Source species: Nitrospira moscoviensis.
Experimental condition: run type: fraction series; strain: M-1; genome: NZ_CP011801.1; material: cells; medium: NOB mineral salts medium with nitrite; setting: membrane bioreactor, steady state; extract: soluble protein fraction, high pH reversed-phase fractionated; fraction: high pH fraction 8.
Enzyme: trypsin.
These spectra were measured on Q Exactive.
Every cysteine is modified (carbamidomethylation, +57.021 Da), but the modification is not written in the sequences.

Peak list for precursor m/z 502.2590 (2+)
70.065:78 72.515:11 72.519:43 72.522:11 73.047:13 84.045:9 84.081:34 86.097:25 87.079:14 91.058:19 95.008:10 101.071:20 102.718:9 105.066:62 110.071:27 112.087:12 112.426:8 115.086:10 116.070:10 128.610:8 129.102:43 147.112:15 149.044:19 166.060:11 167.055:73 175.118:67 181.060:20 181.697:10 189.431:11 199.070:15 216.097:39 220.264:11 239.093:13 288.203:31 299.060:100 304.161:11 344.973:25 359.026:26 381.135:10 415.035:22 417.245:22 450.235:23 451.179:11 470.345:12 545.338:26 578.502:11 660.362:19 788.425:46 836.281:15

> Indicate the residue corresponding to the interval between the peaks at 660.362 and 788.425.
The residue mass of glutamine (Q) is 128.059, which matches the gap of 128.063.

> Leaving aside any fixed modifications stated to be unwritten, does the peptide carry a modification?
No, none to report.

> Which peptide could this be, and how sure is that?
SQQDKLER
Certainty: secure

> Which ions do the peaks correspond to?
E-H2O immonium at 84.05 | K-NH3 immonium at 84.08 | L/I immonium at 86.10 | Q immonium at 101.07 | R-NH3 immonium at 112.09 | y1 at 175.12 | b2-NH3 at 199.07 | b2 at 216.10 | y2 at 304.16 | y3 at 417.25 | y7-NH3++ at 450.24 | y4 at 545.34 | y5 at 660.36 | y6 at 788.43

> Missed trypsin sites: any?
The chain stayed uncut after K5, which makes 1.

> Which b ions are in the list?
b2.

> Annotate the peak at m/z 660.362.
That's y5 at m/z 660.362, in other words the last 5 residues (DKLER), charge 1+.